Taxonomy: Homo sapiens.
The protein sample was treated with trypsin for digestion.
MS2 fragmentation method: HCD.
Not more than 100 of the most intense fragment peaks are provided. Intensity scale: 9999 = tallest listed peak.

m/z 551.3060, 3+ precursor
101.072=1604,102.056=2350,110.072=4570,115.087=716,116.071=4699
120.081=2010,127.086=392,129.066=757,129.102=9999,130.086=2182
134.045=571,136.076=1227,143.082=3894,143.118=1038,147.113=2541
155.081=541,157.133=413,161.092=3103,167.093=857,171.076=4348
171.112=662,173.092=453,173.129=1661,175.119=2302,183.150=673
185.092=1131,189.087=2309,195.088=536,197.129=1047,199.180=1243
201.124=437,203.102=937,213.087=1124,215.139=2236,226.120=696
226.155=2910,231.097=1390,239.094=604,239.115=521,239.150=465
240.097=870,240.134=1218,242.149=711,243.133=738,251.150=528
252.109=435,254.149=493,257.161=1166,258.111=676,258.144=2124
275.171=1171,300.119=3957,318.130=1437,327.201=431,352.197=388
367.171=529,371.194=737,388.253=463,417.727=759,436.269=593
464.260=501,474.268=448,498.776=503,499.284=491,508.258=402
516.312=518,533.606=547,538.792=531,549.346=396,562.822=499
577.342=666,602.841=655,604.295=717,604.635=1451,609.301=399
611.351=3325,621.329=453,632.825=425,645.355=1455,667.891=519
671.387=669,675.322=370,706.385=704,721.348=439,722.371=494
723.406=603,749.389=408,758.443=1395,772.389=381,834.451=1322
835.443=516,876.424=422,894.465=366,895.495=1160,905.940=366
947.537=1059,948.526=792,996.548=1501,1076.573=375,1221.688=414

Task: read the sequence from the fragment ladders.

The neutral mass is 1650.896 Da for the 3+ precursor at m/z 551.3060.

Reading from the C-terminal end, the y series starts at water plus a proton (19.018):
y1 147.113: +128.095 = K
y2 275.171: +128.058 = Q
y3 388.253: +113.082 = L/I
y4 516.312: +128.059 = Q
y5 645.355: +129.043 = E
y6 758.443: +113.088 = L/I
y7 895.495: +137.052 = H
y8 996.548: +101.053 = T
y10 1221.688: +225.140 = possibly K + P (order not shown)
Taking the last y ion from MH+ leaves 430.22 = an open gap

b series from the N-terminal end, starting value H+ (1.007):
b2 189.087: +188.080 = possibly G + M, or S + T (order not shown)
b3 318.130: +129.043 = E
b? 894.465: +576.335 = an open gap

Joining the ladders at b 318.130 and y 1221.688: 113.09 = L/I

Combined: (188.080 Da)EL(225.140 Da)THLEQLQK. These steps give only the mass of each gap. Any L could be I.

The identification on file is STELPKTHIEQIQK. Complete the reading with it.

Gap 188.080 -> ST (188.080)
Gap 225.140 -> PK (225.148)
Total: 1650.894 Da calculated, 1650.896 Da from the precursor.

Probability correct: 99%
Fragment assignments: 147.113 y1, 275.171 y2, 388.253 y3, 516.312 y4, 645.355 y5, 758.443 y6, 895.495 y7, 996.548 y8, 498.776 y8++, 562.822 y9++, 1221.688 y10, 611.351 y10++, 667.891 y11++, 189.087 b2, 318.130 b3, 894.465 b8, 632.825 b11++, 129.102 y1-H2O, 130.086 y1-NH3, 257.161 y2-H2O, 258.144 y2-NH3, 499.284 y4-NH3, 602.841 y10-NH3++, 723.406 y12-H2O++, 171.076 b2-H2O, 300.119 b3-H2O, 161.092 a2, 327.201 internal-PKT, 352.197 internal-THI, 371.194 internal-IEQ, 464.260 internal-PKTH, 577.342 internal-PKTHI, 706.385 internal-PKTHIE, 101.072 Imm-Q, 102.056 Imm-E, 110.072 Imm-H